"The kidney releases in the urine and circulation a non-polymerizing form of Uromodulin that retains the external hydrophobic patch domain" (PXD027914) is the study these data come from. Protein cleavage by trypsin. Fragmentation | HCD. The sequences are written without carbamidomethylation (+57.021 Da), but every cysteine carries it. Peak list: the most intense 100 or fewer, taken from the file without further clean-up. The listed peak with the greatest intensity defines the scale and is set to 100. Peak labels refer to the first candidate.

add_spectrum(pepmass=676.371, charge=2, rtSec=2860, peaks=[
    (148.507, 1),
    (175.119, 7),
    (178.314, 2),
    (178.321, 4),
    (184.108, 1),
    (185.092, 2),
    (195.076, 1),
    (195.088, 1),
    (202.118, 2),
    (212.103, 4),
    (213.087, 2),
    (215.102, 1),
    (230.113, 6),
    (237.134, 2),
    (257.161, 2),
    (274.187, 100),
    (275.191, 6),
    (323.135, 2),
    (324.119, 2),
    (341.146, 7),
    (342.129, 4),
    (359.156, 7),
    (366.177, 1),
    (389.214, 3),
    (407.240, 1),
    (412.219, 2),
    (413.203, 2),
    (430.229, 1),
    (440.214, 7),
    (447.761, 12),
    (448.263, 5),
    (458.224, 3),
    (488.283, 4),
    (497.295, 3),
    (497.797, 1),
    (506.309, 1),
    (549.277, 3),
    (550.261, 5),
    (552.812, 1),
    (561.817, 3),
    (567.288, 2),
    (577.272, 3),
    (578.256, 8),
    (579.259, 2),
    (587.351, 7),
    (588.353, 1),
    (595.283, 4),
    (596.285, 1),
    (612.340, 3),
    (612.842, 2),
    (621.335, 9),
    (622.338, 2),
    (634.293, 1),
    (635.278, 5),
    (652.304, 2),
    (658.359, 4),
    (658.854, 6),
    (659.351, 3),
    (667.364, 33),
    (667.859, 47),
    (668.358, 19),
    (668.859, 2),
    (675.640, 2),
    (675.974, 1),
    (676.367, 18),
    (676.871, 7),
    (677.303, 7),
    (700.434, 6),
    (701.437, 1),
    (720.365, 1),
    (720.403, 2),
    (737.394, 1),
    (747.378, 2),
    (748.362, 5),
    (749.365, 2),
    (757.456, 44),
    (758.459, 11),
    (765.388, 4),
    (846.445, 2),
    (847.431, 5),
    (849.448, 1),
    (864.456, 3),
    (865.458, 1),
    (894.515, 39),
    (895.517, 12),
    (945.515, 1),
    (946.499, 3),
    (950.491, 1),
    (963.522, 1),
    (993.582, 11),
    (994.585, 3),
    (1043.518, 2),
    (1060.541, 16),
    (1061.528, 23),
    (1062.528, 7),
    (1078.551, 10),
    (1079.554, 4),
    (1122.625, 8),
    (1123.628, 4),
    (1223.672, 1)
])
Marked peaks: y1 at 175.119; internal HG at 195.088; a2 at 202.118; b2-H2O at 212.103; b2-NH3 at 213.087; internal VD at 215.102; b2 at 230.113; internal VH at 237.134; y2-NH3 at 257.161; y2 at 274.187; y2 M+1 at 275.191; b3-H2O at 341.146; b3-NH3 at 342.129; b3 at 359.156; internal EVH at 366.177; y3 at 389.214; internal VHGL at 407.240; a4 at 430.229; b4-H2O at 440.214; y8^2+ at 447.761; y8^2+ M+1 at 448.263; b4 at 458.224; y4 at 488.283; y9^2+ at 497.295; y9^2+ M+1 at 497.797; y10-H2O^2+ at 552.812; y10^2+ at 561.817; a5 at 567.288; b5-H2O at 577.272; b5-NH3 at 578.256; b5-NH3 M+1 at 579.259; y5 at 587.351; y5 M+1 at 588.353; b5 at 595.283; b5 M+1 at 596.285; y11^2+ at 612.340; y11^2+ M+1 at 612.842; b6-H2O at 634.293; b6-NH3 at 635.278; b6 at 652.304; prec-H2O^2+ at 667.364; prec-NH3^2+ at 667.859; prec-NH3^2+ M+1 at 668.358; prec-NH3^2+ M+2 at 668.859; prec^2+ at 676.367; prec^2+ M+1 at 676.871; y6 at 700.434; y6 M+1 at 701.437; a7 at 737.394; b7-H2O at 747.378; b7-NH3 at 748.362; b7-NH3 M+1 at 749.365; y7 at 757.456; y7 M+1 at 758.459; b7 at 765.388; b8-H2O at 846.445; b8-NH3 at 847.431; b8 at 864.456; b8 M+1 at 865.458; y8 at 894.515; y8 M+1 at 895.517; b9-H2O at 945.515; b9-NH3 at 946.499; b9 at 963.522; y9 at 993.582; y9 M+1 at 994.585; b10-H2O at 1060.541; b10-NH3 at 1061.528; b10-NH3 M+1 at 1062.528; b10 at 1078.551; b10 M+1 at 1079.554; y10 at 1122.625; y10 M+1 at 1123.628; y11 at 1223.672
Top candidate: QTEVHGLVVDVR 99%
Modifications: none
Backbone bonds with an ion: 11 of 11
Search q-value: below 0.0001
Neutral mass: 1350.727 Da
Order not fixed by the main ion series: none